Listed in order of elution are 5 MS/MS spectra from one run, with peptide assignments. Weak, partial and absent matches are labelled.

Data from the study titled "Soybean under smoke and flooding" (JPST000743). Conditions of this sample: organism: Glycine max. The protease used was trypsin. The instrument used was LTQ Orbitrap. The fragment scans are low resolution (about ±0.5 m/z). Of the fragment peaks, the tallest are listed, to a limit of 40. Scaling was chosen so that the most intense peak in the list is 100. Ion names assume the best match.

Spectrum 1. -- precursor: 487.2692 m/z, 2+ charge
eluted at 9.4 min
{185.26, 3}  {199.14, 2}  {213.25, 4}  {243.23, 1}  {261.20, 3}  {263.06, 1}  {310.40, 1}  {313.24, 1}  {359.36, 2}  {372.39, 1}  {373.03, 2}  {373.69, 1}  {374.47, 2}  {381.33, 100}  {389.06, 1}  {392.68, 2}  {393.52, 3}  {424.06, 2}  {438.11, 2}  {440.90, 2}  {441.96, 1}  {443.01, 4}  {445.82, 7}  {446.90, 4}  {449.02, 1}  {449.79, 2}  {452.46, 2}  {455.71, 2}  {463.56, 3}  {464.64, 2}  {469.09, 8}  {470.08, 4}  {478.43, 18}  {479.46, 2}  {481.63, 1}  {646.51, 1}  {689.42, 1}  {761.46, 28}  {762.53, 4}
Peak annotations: 761.46 (y9) | 213.25 (b2 +VI) | 381.33 (b4 +PA) | 185.26 (a2) | 478.43 (prec-H2O²⁺) | 762.53 (y9 iso1)
Rank 1: VIPAGSSSGAK [toss-up] or VLGEQVSGGK [long shot]
Another sequence also explains some of the peaks.

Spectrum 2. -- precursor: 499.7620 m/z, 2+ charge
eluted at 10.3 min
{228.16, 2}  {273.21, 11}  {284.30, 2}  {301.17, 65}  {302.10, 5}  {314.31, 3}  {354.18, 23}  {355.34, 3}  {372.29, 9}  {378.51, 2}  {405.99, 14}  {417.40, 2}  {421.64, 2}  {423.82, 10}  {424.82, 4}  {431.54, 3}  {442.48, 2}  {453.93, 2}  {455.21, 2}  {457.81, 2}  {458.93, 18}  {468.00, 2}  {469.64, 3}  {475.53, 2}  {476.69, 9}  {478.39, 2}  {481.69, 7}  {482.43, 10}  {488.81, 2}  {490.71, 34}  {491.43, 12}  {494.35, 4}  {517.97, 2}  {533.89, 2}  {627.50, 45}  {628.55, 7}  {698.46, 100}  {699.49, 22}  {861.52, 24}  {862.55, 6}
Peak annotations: 417.40 (y3 +NQR) | 627.50 (y5 +PI) | 314.31 (y5²⁺) | 698.46 (y6 +A) | 861.52 (y7 +Y) | 431.54 (y7²⁺) | 301.17 (b2 +HY) | 372.29 (b3 +A) | 354.18 (b3-H2O) | 273.21 (a2) | 490.71 (prec-H2O²⁺) | 355.34 (b3-H2O iso1) | 628.55 (y5 iso1) | 699.49 (y6 iso1) | 862.55 (y7 iso1)
Rank 1: HYAPINQR [near certain]
Intensity explained: 74%

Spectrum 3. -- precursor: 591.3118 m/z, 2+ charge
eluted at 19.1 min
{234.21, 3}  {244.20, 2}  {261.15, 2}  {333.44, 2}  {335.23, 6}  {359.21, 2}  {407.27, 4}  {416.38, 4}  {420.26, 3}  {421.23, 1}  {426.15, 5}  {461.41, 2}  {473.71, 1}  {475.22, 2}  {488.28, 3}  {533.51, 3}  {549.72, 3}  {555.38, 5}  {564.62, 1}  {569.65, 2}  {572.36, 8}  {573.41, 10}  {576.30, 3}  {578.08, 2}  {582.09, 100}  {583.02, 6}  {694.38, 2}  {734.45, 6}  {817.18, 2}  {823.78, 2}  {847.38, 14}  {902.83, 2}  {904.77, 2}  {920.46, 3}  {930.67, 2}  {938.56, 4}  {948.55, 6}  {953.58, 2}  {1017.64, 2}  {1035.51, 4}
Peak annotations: 234.21 (y2 +SK) | 335.23 (y3 +T) | 938.56 (y8) | 244.20 (b2 +SR) | 359.21 (b3 +D) | 488.28 (b4 +E) | 734.45 (b6 +VF) | 847.38 (b7 +I) | 948.55 (b8 +T) | 1035.51 (b9 +S) | 930.67 (b8-H2O) | 1017.64 (b9-H2O) | 582.09 (prec-H2O²⁺)
Rank 1: SRDEVFITSK [near certain]
Intensity explained: 65%

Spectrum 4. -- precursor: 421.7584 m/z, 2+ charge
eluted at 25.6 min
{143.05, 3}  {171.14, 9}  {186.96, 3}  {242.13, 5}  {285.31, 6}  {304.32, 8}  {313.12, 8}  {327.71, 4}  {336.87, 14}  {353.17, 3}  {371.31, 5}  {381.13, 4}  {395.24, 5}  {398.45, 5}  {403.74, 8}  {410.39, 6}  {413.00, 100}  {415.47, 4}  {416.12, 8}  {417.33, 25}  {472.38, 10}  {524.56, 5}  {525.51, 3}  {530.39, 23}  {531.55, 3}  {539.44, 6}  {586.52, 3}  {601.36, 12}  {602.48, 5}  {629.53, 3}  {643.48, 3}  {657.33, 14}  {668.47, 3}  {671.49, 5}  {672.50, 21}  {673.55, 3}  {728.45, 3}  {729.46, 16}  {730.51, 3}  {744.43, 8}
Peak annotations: 304.32 (y2 +ER) | 417.33 (y3 +I) | 530.39 (y4 +L) | 601.36 (y5 +A) | 672.50 (y6 +A) | 336.87 (y6²⁺) | 729.46 (y7 +G) | 171.14 (b2 +LG) | 242.13 (b3 +A) | 313.12 (b4 +A) | 539.44 (b6 +LI) | 668.47 (b7 +E) | 413.00 (prec-H2O²⁺) | 531.55 (y4 iso1) | 602.48 (y5 iso1) | 673.55 (y6 iso1) | 730.51 (y7 iso1)
Rank 1: LGAALIER [near certain]
Intensity explained: 69%

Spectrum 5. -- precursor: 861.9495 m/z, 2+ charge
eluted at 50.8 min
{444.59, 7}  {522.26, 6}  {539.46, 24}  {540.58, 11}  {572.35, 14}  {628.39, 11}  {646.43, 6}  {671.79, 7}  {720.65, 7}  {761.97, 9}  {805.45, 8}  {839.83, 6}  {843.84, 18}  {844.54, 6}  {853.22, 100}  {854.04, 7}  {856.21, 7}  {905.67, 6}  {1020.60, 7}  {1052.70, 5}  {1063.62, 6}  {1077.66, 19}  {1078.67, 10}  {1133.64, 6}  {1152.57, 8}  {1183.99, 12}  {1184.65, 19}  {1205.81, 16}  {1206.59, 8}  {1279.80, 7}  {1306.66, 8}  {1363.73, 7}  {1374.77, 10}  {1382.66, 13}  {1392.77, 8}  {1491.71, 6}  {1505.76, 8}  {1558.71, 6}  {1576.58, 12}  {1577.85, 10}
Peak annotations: 572.35 (y6) | 905.67 (y9 +SFV) | 1020.60 (y10 +D) | 1077.66 (y11 +G) | 539.46 (y11²⁺) | 1205.81 (y13 +GA) | 1306.66 (y14 +T) | 761.97 (y16²⁺ +DT) | 646.43 (b7) | 1052.70 (b11) | 1279.80 (b14 +VGA) | 1392.77 (b15 +L) | 1505.76 (b16 +L) | 628.39 (b7-H2O) | 1133.64 (b12-H2O) | 1374.77 (b15-H2O) | 1558.71 (b17-H2O) | 853.22 (prec-H2O²⁺) | 1078.67 (y11 iso1)
Rank 1: TVDTTGAGDSFVGALLAK [near certain]
Intensity explained: 60%